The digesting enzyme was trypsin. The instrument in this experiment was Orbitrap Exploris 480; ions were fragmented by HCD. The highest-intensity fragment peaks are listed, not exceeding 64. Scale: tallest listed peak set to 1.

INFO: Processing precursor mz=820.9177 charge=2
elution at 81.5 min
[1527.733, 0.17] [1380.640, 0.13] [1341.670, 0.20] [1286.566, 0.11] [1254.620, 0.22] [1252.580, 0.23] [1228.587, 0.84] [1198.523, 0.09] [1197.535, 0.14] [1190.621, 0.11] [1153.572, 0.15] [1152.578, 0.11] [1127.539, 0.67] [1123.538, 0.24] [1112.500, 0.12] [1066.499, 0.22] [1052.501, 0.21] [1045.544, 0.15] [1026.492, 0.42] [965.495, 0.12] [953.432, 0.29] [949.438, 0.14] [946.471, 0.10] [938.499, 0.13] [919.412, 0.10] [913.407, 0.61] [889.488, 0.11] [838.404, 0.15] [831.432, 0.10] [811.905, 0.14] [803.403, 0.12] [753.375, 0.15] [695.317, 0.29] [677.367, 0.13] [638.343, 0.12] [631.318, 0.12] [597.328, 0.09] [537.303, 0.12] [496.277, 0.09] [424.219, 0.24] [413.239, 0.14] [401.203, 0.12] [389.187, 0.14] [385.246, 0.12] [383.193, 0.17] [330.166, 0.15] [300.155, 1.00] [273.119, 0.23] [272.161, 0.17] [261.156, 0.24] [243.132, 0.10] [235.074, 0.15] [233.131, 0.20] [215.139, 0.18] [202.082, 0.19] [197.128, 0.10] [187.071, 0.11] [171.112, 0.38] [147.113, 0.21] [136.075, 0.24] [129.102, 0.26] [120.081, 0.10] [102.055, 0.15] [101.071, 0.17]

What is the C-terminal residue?
Lysine, written K.

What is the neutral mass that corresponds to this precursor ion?
That works out to 1639.821 Da: (m/z − 1.00728) × 2.

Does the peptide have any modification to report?
Yes, it carries carbamidomethylation on C8.

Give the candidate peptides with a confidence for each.
1) IGELTTLC[Carbamidomethyl]DTLYNK (confidence 99%)

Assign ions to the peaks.
ion	m/z
y1 +K	147.113
y2 +N	261.156
y3 +Y	424.219
y4 +L	537.303
y6 +DT	753.375
y7 +C[Carbamidomethyl]	913.407
y8 +L	1026.492
y9 +T	1127.539
y10 +T	1228.587
y11 +L	1341.670
y13 +GE	1527.733
b2 +IG	171.112
b3 +E	300.155
b4 +L	413.239
y1-H2O	129.102
b5-H2O	496.277
b6-H2O	597.328
a3	272.161
a4	385.246
precursor-H2O^2+	811.905
int GE	187.071
int LT-H2O	197.128
int LT	215.139
int EL	243.132
int DTL	330.166
int GELT	401.203
immonium E	102.055
immonium Y	136.075